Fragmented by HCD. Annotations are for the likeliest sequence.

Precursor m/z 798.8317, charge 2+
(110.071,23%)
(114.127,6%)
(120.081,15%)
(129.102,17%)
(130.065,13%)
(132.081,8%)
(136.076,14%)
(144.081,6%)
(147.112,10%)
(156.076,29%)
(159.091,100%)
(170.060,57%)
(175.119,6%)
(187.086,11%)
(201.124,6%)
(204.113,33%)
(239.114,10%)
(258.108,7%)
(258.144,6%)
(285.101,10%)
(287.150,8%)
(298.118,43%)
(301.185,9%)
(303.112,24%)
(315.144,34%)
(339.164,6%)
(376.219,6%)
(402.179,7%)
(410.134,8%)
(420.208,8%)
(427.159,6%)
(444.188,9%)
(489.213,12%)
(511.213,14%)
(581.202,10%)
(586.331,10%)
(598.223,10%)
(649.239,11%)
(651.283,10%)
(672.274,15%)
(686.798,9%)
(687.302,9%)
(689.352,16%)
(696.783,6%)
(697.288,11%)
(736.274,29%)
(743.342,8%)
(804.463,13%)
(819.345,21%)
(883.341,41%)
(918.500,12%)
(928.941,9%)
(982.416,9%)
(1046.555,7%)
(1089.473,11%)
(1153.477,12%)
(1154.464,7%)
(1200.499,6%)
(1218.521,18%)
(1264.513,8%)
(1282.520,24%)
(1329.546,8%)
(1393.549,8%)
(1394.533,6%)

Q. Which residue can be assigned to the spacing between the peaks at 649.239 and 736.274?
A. Observed difference: 87.035. Matching residue: serine (S). Residue mass: 87.032.

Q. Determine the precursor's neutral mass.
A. Using (m/z − 1.00728) × 2, the mass is 1595.649 Da.

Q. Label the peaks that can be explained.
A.
110.071 → immonium H
120.081 → immonium F
156.076 → y1
159.091 → immonium W
239.114 → y2-CH4SO
258.108 → internal QE
285.101 → y2-H2O
287.150 → a2
298.118 → b2-NH3
303.112 → y2
315.144 → b2
402.179 → y3
427.159 → b3-NH3
444.188 → b3
489.213 → y4
598.223 → b5-NH3
649.239 → y5
672.274 → y6-CH4SO
696.783 → y12-H2O(2+)
697.288 → b6-NH3
736.274 → y6
819.345 → y7-CH4SO
883.341 → y7
982.416 → y8
1089.473 → y10-CH4SO
1153.477 → y10
1218.521 → y11-CH4SO
1264.513 → y11-H2O
1282.520 → y11
1393.549 → y12-NH3

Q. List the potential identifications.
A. WQEGNVFSC(+57.02)SVM(+15.99)H
Reliability: firm
Alternatives: n/a

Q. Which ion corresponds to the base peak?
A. m/z 159.091 = immonium W; the immonium ion of tryptophan.

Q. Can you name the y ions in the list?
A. y1, y2, y3, y4, y5, y6, y7, y8, y10 and y11.

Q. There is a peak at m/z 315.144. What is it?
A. That's b2 at m/z 315.144, in other words the first 2 residues (WQ), charge 1+.

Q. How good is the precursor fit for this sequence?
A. The calculated value is m/z 798.8321, and the resulting error is -0.5 ppm.